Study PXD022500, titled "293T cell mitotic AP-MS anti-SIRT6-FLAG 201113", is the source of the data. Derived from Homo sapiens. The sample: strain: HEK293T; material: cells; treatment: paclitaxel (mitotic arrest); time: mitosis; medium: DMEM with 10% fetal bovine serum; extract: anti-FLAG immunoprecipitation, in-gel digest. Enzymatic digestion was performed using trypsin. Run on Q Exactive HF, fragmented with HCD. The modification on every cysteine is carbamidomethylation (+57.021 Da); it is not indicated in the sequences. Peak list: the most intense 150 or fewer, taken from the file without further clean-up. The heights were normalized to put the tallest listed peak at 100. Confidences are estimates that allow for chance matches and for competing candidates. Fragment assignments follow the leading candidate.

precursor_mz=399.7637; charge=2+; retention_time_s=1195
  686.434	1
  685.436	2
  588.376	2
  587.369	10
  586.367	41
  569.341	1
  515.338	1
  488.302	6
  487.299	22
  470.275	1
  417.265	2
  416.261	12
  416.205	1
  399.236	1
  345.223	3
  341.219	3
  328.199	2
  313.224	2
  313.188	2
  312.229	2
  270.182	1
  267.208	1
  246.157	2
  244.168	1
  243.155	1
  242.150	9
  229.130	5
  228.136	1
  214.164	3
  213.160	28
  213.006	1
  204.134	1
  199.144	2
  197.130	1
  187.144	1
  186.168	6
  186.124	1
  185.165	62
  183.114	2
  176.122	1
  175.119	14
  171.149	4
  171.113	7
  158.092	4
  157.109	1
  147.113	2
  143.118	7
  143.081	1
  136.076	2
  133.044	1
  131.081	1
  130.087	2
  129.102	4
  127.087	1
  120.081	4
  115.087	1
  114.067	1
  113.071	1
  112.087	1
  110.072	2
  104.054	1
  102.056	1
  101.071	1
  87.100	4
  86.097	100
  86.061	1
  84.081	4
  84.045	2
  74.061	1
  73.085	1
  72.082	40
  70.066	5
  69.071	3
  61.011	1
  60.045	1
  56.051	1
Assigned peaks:
175.12  y1 +R
246.16  y2 +A
345.22  y3 +V
416.26  y4 +A
487.30  y5 +A
586.37  y6 +V
685.44  y7 +V
213.16  b2 +IV
312.23  b3 +V
157.11  y1-H2O
158.09  y1-NH3
229.13  y2-NH3
328.20  y3-NH3
470.28  y5-NH3
569.34  y6-NH3
185.17  a2
115.09  AA-CO internal
143.08  AA internal
143.12  VA-CO internal
171.11  VA internal
171.15  VV-CO internal
199.14  VV internal
242.15  VAA internal
270.18  VVA internal
313.19  AAVA internal
341.22  VVAA internal
72.08  imm. V
86.10  imm. L/I
112.09  imm. R-NH3
73.09  imm. V iso1
87.10  imm. L/I iso1
176.12  y1 iso1
186.17  a2 iso1
214.16  b2 iso1
243.16  VAA internal iso1
417.27  y4 iso1
488.30  y5 iso1
587.37  y6 iso1
588.38  y6 iso2
686.43  y7 iso1
Ranking:
- IVVAAVAR (prob. 99%)
Calculated monoisotopic mass: 797.5123 Da
Mass error: +0.7 ppm
Protein match: tRNA (guanine(27)-N(2))-dimethyltransferase (TRMT1L, Q7Z2T5)
Residues: 434-441
Protein's organism: Homo sapiens
Precursor neutral mass: 797.513 Da
Stretches of unproven order: none